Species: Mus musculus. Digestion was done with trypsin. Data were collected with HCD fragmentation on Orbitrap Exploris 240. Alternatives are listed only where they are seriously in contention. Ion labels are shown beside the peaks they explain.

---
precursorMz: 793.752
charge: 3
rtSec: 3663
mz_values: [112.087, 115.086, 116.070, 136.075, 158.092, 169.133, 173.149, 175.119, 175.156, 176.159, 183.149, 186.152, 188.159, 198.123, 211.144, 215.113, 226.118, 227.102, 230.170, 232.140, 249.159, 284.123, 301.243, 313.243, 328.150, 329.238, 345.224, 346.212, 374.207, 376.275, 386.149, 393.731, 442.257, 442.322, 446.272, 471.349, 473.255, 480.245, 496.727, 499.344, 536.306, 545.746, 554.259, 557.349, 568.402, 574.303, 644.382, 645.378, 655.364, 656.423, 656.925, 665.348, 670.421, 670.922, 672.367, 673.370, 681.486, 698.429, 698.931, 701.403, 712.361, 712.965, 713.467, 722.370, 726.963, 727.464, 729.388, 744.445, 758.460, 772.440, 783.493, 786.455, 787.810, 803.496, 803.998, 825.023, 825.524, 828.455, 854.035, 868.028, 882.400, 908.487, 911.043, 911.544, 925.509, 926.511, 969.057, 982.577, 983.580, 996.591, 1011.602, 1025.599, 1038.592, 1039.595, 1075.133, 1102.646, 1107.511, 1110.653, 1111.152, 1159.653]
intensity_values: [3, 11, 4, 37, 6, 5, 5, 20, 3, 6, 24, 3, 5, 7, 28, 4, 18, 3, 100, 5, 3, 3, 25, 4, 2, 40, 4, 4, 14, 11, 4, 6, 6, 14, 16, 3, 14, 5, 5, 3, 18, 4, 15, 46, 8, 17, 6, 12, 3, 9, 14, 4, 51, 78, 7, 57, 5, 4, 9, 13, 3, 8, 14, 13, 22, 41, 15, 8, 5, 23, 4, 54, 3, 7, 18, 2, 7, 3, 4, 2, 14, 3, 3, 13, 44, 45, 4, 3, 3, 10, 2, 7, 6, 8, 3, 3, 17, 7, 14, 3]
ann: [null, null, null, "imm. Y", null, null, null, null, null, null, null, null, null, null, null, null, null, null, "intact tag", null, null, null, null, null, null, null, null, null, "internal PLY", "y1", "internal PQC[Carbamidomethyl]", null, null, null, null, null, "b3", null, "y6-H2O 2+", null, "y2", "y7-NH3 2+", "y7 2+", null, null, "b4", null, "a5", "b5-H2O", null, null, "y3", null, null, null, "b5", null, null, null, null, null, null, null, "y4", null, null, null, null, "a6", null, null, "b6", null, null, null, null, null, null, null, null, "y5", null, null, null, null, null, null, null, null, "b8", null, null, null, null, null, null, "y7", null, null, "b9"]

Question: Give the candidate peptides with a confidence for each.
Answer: [TMT6plex]-AGDTVIPLYIPQC[Carbamidomethyl]GEC[Carbamidomethyl]K[TMT6plex]
Match confidence: 0.99
Probable second peptide in the scan: [TMT6plex]-VLDSGAPIK[TMT6plex]IPVGPETLGR (3+), giving 175.119 [y1], 232.140 [y2], 345.224 [y3], 442.322 [b2], 446.272 [y4], 557.349 [b3], 644.382 [b4], 672.367 [y6], 701.403 [b5], 729.388 [y7], 772.440 [b6], 828.455 [y8], 925.509 [y9], 982.577 [b8], 1038.592 [y10]